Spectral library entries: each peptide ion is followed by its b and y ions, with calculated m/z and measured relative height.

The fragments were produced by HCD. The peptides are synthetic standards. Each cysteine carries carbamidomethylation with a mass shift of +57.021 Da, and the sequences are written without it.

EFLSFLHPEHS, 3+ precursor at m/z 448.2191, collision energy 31
106.050 20 y1
235.106 240 y4++
243.109 250 y2
277.118 60 b2
303.635 230 y5++
360.177 200 y6++
372.151 60 y3
433.711 390 y7++
469.204 799 y4
477.234 999 b4
486.253 40 b8++
533.769 220 y9++
606.263 320 y5
719.347 160 y6
866.416 60 y7
953.448 90 y8

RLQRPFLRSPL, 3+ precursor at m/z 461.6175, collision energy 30
132.102 160 y1
229.155 280 y2
270.192 100 b2
277.680 599 b4++
316.187 50 y3
398.251 100 b3
415.250 120 y7++
456.282 999 b7++
472.288 80 y4
534.333 20 b8++
557.330 110 y9++
585.372 190 y5
613.872 170 y10++
732.440 90 y6
829.493 360 y7

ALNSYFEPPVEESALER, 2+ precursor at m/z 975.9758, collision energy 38
175.119 200 y1
185.128 160 b2
299.171 80 b3
304.162 30 y2
386.203 60 b4
417.246 20 y3
488.283 50 y4
515.264 20 y9++
563.791 70 y10++
575.315 210 y5
704.357 170 y6
833.400 100 y7
932.468 50 y8
1029.521 170 y9
1126.574 999 y10
1255.616 110 y11
1402.685 160 y12
1565.748 30 y13
1652.780 10 y14

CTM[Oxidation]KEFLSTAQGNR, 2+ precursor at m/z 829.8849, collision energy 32
175.119 90 y1
262.086 90 b2
346.183 80 y3
409.121 80 b3
474.242 100 y4
545.279 260 y5
625.828 100 y11++
646.327 90 y6
733.359 759 y7
846.443 559 y8
993.511 949 y9
1122.554 999 y10
1250.649 300 y11

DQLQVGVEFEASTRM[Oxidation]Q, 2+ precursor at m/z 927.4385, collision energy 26
147.076 666 y1
244.093 999 b2
294.112 133 y2
357.177 466 b3
450.213 133 y3
485.235 599 b4
551.261 200 y4
584.304 533 b5
638.293 200 y5
641.325 200 b6
709.330 400 y6
740.394 266 b7
749.354 133 y13++
805.896 133 y14++
838.372 333 y7
985.441 466 y8
1114.483 733 y9
1213.552 200 y10
1270.573 999 y11
1369.642 400 y12
1497.700 67 y13

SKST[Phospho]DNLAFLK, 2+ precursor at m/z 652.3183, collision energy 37
147.113 999 y1
216.134 529 b2
260.197 539 y2
303.166 90 b3
407.265 500 y3
478.302 280 y4
591.386 140 y5
599.207 70 b5
705.429 190 y6
820.456 200 y7
826.334 80 b7
897.371 150 b8

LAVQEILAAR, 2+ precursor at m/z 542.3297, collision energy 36
175.119 220 y1
185.128 879 b2
246.156 110 y2
272.184 10 y5++
284.197 90 b3
317.193 300 y3
400.735 30 y7++
412.255 20 b4
430.277 460 y4
541.298 40 b5
543.361 559 y5
654.382 70 b6
672.404 999 y6
800.462 929 y7
899.531 390 y8
970.568 190 y9

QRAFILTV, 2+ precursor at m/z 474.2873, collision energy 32
118.086 290 y1
219.134 719 y2
252.140 20 b4++
285.167 30 b2
308.682 20 b5++
332.218 10 y3
356.204 30 b3
415.748 30 b7++
503.272 330 b4
616.357 999 b5
729.441 849 b6
830.488 130 b7

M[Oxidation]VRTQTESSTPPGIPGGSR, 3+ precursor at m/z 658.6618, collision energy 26
237.127 40 y5++
370.706 60 y8++
419.233 999 y9++
431.708 80 b7++
469.756 20 y10++
473.247 120 y5
475.224 70 b8++
518.740 10 b9++
632.318 30 b5
643.352 30 y7
733.366 40 b6
740.405 260 y8
837.458 500 y9
862.409 70 b7
938.505 20 y10
949.441 60 b8
1036.473 30 b9
1137.521 340 b10
1501.732 10 b14

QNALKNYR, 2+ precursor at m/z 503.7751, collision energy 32
175.119 999 y1
243.109 90 b2
290.664 70 y4++
314.146 100 b3
338.182 150 y2
347.206 120 y5++
382.724 60 y6++
439.746 50 y7++
452.225 480 y3
580.320 609 y4
693.404 410 y5
764.441 490 y6
832.431 60 b7
878.484 130 y7

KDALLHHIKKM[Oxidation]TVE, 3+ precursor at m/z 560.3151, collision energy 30
148.060 416 y1
244.129 83 b2
247.129 125 y2
408.230 208 b7++
428.250 83 b4
432.747 42 y7++
464.772 125 b8++
501.276 375 y8++
541.334 83 b5
569.805 166 y9++
592.867 42 b10++
623.307 42 y5
626.348 83 y10++
678.393 333 b6
682.890 125 y11++
716.908 83 b12++
718.408 375 y12++
751.402 166 y6
766.443 125 b13++
775.922 999 y13++
864.486 166 y7
1001.545 83 y8

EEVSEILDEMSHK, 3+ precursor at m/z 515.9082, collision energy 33
147.113 210 y1
251.626 20 y4++
259.092 250 b2
284.172 200 y2
316.147 180 y5++
358.161 90 b3
371.204 220 y3
373.661 70 y6++
430.203 170 y7++
445.193 20 b4
486.745 380 y8++
502.244 210 y4
551.266 120 y9++
574.235 70 b5
594.782 629 y10++
631.287 300 y5
644.316 100 y11++
687.320 40 b6
746.314 999 y6
859.398 919 y7
972.482 310 y8
1101.525 60 y9
1188.557 50 y10